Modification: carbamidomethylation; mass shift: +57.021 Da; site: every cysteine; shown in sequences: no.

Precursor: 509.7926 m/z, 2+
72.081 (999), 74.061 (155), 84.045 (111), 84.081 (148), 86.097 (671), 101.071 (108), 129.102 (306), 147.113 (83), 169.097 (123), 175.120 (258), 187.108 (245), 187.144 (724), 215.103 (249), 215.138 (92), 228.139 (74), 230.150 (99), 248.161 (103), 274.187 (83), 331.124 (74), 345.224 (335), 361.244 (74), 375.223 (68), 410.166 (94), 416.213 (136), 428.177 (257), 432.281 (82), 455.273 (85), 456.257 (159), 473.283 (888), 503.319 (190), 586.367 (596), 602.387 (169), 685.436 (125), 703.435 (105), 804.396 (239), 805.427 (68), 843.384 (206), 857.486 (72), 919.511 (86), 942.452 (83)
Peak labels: imm(V) (72.08), imm(T) (74.06), imm(K-NH3) (84.08), imm(L/I) (86.10), y1-H2O (129.10), y1 (147.11), a2 (187.11), b2 (215.10), y2-H2O (230.15), y2 (248.16), y3 (361.24), y4 (432.28), y5 (503.32), y6 (602.39), y7 (703.44), y9 (919.51)
Assignment: VDTTVAALTK
Confidence in the match: 99%
Modifications: none
Elemental formula: C44H79N11O16
Theoretical neutral mass: 1017.5706 Da
Explained intensity: 43%
Bonds covered: 9 of 9
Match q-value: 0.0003
Protein's organism: Segatella baroniae
Order not shown by the fragments: none
Probably mixed in: TKGEPGTGDVIQAVR (3+), giving y1 (175.12), y2 (274.19), y3 (345.22), b4 (416.21), y4 (473.28), y5 (586.37), y6 (685.44), b9 (843.38), y8 (857.49), b10 (942.45)

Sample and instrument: The sample analysed here came from Segatella baroniae B14. Conditions of this sample: strain: B14; material: cells; medium: M2-B. Proteolysis: trypsin. Note that the data were acquired on Q Exactive HF with HCD fragmentation.